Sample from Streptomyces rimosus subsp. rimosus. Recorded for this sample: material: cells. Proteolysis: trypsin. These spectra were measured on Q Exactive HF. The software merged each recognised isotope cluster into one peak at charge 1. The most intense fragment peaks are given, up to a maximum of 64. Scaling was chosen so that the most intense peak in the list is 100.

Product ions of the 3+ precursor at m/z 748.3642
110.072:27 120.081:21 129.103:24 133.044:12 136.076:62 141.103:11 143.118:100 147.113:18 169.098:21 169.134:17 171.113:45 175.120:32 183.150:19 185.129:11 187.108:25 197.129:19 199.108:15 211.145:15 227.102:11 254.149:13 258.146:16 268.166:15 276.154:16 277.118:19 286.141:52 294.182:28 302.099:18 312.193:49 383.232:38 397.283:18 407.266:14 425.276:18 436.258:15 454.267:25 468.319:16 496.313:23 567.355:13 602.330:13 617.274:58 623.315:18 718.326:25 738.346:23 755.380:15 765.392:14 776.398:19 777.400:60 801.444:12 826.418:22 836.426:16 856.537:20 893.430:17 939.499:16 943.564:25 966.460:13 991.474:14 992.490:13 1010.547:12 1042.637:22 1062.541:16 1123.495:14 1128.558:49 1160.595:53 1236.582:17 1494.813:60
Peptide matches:
#1 GIDVEGVTHVINYQTPEDEK 90%
Mass error: -2.0 ppm | Share of listed intensity explained: 30% | Backbone bonds with an ion: 8 of 19 | Organism: Streptomyces rimosus | Measured neutral mass: 2242.071 Da
Annotated peaks: 110.072 is imm(H), 129.103 is y1-18, 136.076 is imm(Y), 143.118 is a2, 147.113 is y1, 171.113 is b2, 258.146 is a3, 276.154 is y2, 286.141 is b3, 617.274 is y5, 718.326 is y6, 1123.495 is y9, 1236.582 is y10